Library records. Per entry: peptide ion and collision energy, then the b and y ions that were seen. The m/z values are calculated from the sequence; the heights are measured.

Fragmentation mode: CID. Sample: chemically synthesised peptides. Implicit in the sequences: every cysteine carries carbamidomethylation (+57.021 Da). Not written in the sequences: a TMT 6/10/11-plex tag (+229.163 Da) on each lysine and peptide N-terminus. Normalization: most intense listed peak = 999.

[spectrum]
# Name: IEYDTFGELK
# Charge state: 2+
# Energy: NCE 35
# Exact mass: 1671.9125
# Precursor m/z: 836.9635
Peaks
343.254 = 100 b1
376.276 = 280 y1
472.297 = 210 b2
489.360 = 310 y2
618.402 = 80 y3
635.360 = 140 b3
665.840 = 40 y9²⁺
675.424 = 300 y4
750.387 = 999 b4
822.492 = 210 y5
851.435 = 90 b5
923.540 = 889 y6
998.503 = 120 b6
1038.567 = 130 y7
1055.525 = 120 b7
1184.567 = 350 b8
1201.630 = 300 y8
1297.651 = 210 b9
1330.673 = 350 y9

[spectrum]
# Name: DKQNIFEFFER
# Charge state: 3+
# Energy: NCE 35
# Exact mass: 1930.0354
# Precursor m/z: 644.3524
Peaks
304.162 = 20 y2
345.197 = 220 b1
351.731 = 50 b2²⁺
415.760 = 140 b3²⁺
451.230 = 30 y3
472.782 = 689 b4²⁺
529.324 = 410 b5²⁺
598.298 = 410 y4
602.858 = 280 b6²⁺
667.379 = 999 b7²⁺
702.455 = 20 b2
727.341 = 190 y5
740.914 = 659 b8²⁺
793.930 = 380 y10²⁺
814.448 = 440 b9²⁺
830.514 = 10 b3
874.409 = 320 y6
878.969 = 609 b10²⁺
944.557 = 40 b4
987.493 = 80 y7
1057.641 = 30 b5
1101.536 = 70 y8
1204.709 = 10 b6
1229.595 = 20 y9
1333.752 = 10 b7

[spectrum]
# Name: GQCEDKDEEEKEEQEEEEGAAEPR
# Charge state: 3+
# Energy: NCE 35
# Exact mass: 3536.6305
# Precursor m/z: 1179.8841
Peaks
415.250 = 30 b2
543.289 = 10 y5
575.281 = 20 b3
600.310 = 130 y6
646.321 = 140 b7²⁺
704.323 = 70 b4
710.843 = 20 b8²⁺
729.353 = 110 y7
775.364 = 10 b9²⁺
819.350 = 430 b5
839.885 = 40 b10²⁺
858.395 = 80 y8
930.445 = 170 y14²⁺
987.438 = 100 y9
994.966 = 140 y15²⁺
1018.514 = 70 b11²⁺
1059.487 = 90 y16²⁺
1083.035 = 280 b12²⁺
1116.480 = 110 y10
1124.009 = 490 y17²⁺
1147.557 = 260 b13²⁺
1211.586 = 50 b14²⁺
1244.539 = 80 y11
1276.107 = 180 b15²⁺
1291.635 = 410 b7
1340.629 = 200 b16²⁺
1360.151 = 699 y19²⁺
1373.582 = 120 y12
1405.150 = 220 b17²⁺
1417.664 = 90 y20²⁺
1420.678 = 70 b8
1469.671 = 230 b18²⁺
1482.186 = 20 y21²⁺
1498.182 = 30 b19²⁺
1502.624 = 60 y13
1533.700 = 110 b20²⁺
1549.720 = 120 b9
1562.201 = 30 y22²⁺
1569.219 = 140 b21²⁺
1633.740 = 999 b22²⁺
1678.763 = 70 b10
1682.267 = 160 b23²⁺
1859.882 = 20 y14

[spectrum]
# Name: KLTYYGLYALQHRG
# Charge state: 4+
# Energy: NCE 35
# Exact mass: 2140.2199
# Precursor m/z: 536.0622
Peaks
232.140 = 30 y2
249.133 = 20 y4²⁺
294.218 = 20 b1²⁺
305.675 = 40 y5²⁺
341.193 = 70 y6²⁺
350.760 = 10 b2²⁺
369.199 = 130 y3
401.284 = 80 b3²⁺
422.725 = 110 y7²⁺
447.563 = 10 y11³⁺
479.267 = 80 y8²⁺
481.246 = 30 y12³⁺
482.815 = 110 b4²⁺
497.258 = 320 y4
507.778 = 110 y9²⁺
518.940 = 10 y13³⁺
564.347 = 20 b5²⁺
589.309 = 40 y10²⁺
592.858 = 589 b6²⁺
610.342 = 200 y5
637.370 = 100 b12³⁺
649.400 = 999 b7²⁺
670.841 = 30 y11²⁺
681.379 = 250 y6
721.365 = 10 y12²⁺
730.931 = 549 b8²⁺
766.450 = 589 b9²⁺
777.907 = 10 y13²⁺
822.992 = 40 b10²⁺
844.442 = 50 y7
887.021 = 20 b11²⁺

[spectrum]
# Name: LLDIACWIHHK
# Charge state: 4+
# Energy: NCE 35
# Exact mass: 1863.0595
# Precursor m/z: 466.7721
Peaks
257.171 = 30 y2²⁺
317.190 = 20 y5³⁺
325.700 = 100 y3²⁺
343.254 = 80 b1
370.534 = 260 y6³⁺
376.276 = 40 y1
382.242 = 130 y4²⁺
394.213 = 450 y7³⁺
431.908 = 280 y8³⁺
456.338 = 50 b2
475.282 = 270 y5²⁺
513.335 = 50 y2
555.297 = 999 y6²⁺
571.365 = 589 b3
590.816 = 759 y7²⁺
647.358 = 90 y8²⁺
650.394 = 10 y3
684.449 = 430 b4
704.872 = 30 y9²⁺
755.486 = 110 b5
915.517 = 20 b6

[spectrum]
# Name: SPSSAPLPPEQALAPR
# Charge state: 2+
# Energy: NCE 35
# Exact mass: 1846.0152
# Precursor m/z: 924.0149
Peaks
272.172 = 20 y2
317.202 = 160 b1
343.209 = 20 y3
456.293 = 20 y4
489.772 = 60 y9²⁺
501.287 = 50 b3
527.330 = 30 y5
588.319 = 250 b4
630.359 = 20 y12²⁺
655.389 = 190 y6
659.356 = 410 b5
756.409 = 80 b6
765.917 = 40 y15²⁺
784.431 = 10 y7
869.493 = 599 b7
881.484 = 80 y8
966.546 = 20 b8
978.537 = 919 y9
1091.621 = 60 y10
1188.674 = 999 y11
1192.641 = 90 b10
1259.711 = 160 y12
1320.700 = 20 b11
1346.743 = 70 y13
1391.737 = 20 b12
1433.775 = 40 y14
1504.821 = 40 b13
1530.828 = 400 y15
1575.858 = 70 b14
1672.911 = 10 b15

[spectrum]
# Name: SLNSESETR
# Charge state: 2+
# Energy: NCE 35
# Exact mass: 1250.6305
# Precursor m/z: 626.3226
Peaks
246.624 = 10 y4²⁺
276.167 = 749 y2
317.202 = 90 b1
405.209 = 10 y3
411.683 = 30 y7²⁺
430.286 = 100 b2
492.241 = 440 y4
544.329 = 150 b3
631.361 = 60 b4
708.316 = 100 y6
760.404 = 529 b5
822.359 = 130 y7
847.436 = 180 b6
935.443 = 110 y8
976.478 = 999 b7
1077.526 = 120 b8

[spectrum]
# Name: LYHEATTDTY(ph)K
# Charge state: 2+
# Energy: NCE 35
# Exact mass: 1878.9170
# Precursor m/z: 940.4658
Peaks
343.254 = 190 b1
376.276 = 160 y1
472.756 = 20 b6²⁺
506.318 = 350 b2
580.793 = 10 b8²⁺
619.305 = 90 y2
643.377 = 340 b3
687.811 = 60 y9²⁺
720.353 = 999 y3
769.342 = 80 y10²⁺
772.419 = 519 b4
835.380 = 190 y4
843.456 = 330 b5
944.504 = 20 b6
1037.475 = 250 y6
1045.552 = 60 b7
1108.512 = 380 y7
1160.578 = 849 b8
1237.555 = 80 y8
1261.626 = 30 b9
1374.614 = 230 y9
1504.656 = 50 b10
1537.677 = 140 y10

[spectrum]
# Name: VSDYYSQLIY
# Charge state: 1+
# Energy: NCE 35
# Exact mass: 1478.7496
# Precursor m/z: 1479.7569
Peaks
531.298 = 120 b3
694.361 = 70 b4
857.424 = 130 b5
944.456 = 90 b6
1072.515 = 330 b7
1185.599 = 729 b8
1298.683 = 999 b9

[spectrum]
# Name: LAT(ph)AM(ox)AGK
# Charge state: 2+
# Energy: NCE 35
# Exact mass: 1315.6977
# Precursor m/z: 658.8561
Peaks
343.254 = 160 b1
376.276 = 160 y1
414.291 = 210 b2
433.297 = 240 y2
504.334 = 330 y3
595.305 = 280 b3
651.370 = 150 y4
666.343 = 40 b4
722.407 = 999 y5
813.378 = 160 b5
884.415 = 110 b6
903.421 = 60 y6
941.436 = 40 b7
974.458 = 70 y7

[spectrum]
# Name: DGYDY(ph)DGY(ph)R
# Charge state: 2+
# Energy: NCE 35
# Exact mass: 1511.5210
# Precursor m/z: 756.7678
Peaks
345.197 = 500 b1
402.219 = 130 b2
417.117 = 10 y5²⁺
418.149 = 140 y2
474.630 = 90 y6²⁺
475.170 = 999 y3
556.162 = 50 y7²⁺
565.282 = 140 b3
584.673 = 50 y8²⁺
590.197 = 100 y4
680.309 = 969 b4
833.227 = 579 y5
923.339 = 130 b5
948.254 = 100 y6
1038.365 = 969 b6
1095.387 = 160 b7
1111.317 = 70 y7
1168.338 = 569 y8
1338.417 = 240 b8

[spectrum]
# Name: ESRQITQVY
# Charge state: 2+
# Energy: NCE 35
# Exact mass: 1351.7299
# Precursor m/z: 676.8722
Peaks
281.150 = 20 y2
359.213 = 60 b1
365.706 = 30 b4²⁺
422.248 = 20 b5²⁺
446.245 = 20 b2
472.772 = 50 b6²⁺
536.801 = 999 b7²⁺
586.335 = 649 b8²⁺
602.346 = 30 b3
730.405 = 10 b4
843.489 = 40 b5
907.500 = 10 y7
944.536 = 40 b6
994.532 = 110 y8
1072.595 = 90 b7
1171.663 = 10 b8